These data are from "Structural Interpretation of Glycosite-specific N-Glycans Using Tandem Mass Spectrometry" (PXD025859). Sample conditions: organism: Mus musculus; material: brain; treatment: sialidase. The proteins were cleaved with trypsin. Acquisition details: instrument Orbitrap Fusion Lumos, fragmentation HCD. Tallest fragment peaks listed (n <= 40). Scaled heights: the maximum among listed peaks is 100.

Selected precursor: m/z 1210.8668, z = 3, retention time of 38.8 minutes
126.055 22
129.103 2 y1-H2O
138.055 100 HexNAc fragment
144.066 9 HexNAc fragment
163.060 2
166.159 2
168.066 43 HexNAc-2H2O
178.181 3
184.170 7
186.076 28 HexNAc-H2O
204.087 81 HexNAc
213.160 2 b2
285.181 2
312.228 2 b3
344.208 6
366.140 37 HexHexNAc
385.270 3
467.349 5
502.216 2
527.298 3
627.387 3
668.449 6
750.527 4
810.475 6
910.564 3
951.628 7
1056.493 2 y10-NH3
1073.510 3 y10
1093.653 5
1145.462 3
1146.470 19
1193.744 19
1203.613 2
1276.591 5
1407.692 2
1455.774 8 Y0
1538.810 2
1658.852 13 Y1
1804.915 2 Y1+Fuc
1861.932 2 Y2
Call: VLVAPPSEEAN(+2174.80)TTK
Certainty: high, 90%
Molecular formula: C147H244N22O82; Monoisotopic mass: 3629.5599 Da; Matched intensity: 70%; Bond coverage: 3 of 13; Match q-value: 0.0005; Residues whose order the peaks leave open: V1-L2, P5-K14